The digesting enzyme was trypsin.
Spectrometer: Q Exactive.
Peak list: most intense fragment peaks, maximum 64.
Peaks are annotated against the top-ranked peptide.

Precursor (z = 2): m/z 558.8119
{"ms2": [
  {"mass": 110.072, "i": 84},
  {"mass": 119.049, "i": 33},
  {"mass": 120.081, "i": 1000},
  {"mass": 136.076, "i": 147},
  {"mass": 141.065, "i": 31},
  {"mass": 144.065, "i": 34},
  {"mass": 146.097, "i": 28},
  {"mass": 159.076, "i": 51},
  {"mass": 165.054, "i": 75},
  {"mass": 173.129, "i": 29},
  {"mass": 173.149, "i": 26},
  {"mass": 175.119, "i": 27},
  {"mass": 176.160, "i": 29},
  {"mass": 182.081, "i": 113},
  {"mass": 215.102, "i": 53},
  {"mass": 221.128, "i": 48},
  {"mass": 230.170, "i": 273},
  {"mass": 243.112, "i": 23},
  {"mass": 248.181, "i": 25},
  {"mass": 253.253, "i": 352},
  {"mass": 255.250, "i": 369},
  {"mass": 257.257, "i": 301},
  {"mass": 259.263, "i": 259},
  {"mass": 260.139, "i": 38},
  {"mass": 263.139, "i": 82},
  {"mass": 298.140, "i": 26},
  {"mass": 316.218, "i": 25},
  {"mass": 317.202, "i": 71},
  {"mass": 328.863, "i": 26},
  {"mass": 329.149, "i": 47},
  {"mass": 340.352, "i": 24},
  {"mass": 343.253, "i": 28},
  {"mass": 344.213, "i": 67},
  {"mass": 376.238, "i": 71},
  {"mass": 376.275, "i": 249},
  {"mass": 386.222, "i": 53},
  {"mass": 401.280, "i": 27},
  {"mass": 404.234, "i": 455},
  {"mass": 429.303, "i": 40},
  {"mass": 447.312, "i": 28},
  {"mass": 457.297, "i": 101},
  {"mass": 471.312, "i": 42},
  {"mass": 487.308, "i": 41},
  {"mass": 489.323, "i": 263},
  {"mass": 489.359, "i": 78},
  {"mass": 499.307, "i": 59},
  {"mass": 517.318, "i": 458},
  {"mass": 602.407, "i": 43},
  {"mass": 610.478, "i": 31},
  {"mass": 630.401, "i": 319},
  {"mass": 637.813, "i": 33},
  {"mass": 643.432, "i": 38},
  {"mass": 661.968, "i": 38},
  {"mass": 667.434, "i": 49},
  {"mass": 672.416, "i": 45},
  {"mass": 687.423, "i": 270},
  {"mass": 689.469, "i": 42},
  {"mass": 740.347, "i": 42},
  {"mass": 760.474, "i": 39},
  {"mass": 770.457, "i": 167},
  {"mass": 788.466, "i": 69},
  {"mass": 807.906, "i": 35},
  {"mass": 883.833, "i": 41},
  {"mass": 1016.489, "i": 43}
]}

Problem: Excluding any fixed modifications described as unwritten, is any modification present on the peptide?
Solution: Yes: a TMT 6/10/11-plex tag on the N-terminus.

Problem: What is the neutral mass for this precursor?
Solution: Computed: 1115.609 Da. Method: (m/z − 1.00728) × 2.

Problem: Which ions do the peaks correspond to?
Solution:
182.081 → y1 +Y
329.149 → y2 +F
317.202 → b1 +(tmt)-S
404.234 → b2 +S
517.318 → b3 +I
630.401 → b4 +L
687.423 → b5 +G
788.466 → b6 +T
386.222 → b2-H2O
499.307 → b3-H2O
770.457 → b6-H2O
376.238 → a2
489.323 → a3
602.407 → a4
760.474 → a6
141.065 → int(GT-H2O)
159.076 → int(GT)
120.081 → immonium F
136.076 → immonium Y
230.170 → cleaved tag

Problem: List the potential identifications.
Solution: (tmt)-SSILGTFY
P(correct): 99%

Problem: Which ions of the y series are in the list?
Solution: y1 and y2.